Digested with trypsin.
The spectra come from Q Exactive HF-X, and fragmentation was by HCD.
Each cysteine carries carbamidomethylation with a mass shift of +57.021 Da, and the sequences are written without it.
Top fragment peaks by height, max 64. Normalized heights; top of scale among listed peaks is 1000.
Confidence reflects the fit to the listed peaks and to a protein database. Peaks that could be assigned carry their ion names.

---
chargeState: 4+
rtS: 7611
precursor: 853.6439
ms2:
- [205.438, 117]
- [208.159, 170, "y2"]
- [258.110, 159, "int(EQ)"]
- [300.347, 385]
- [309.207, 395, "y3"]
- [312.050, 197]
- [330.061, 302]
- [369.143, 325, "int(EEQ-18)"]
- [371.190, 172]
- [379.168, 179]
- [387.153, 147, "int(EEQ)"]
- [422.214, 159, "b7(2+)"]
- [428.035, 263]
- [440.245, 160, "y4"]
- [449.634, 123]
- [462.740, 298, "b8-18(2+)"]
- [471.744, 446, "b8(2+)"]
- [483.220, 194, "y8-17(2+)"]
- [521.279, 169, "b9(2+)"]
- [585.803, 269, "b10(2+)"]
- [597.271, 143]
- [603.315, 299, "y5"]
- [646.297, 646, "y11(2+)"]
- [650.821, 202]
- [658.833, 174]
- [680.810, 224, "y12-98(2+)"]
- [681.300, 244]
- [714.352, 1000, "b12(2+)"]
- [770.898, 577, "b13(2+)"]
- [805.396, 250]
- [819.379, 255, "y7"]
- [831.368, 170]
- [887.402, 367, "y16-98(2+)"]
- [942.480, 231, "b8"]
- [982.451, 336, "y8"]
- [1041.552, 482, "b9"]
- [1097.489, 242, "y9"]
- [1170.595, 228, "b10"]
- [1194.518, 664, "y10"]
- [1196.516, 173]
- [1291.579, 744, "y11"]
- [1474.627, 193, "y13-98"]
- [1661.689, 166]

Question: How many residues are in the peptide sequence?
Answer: 29 residues in total.

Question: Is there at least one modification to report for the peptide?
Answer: Yes, namely a SILAC label on K1, phosphorylation on S18 and a SILAC label on K29.

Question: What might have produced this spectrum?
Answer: K(+4.03)DIDHETVVEEQIIGENS(+79.97)PPDYSEYMTGK(+4.03) (very high)

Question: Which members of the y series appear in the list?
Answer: y2, y3, y4, y5, y7, y8, y9, y10 and y11.

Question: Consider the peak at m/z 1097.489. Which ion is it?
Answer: What appears at m/z 1097.489 is y9, namely the last 9 residues (DYSEYMTGK), charge 1+.

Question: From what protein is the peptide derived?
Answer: Transcriptional repressor protein YY1 (YY1, P25490), residues 230 to 258.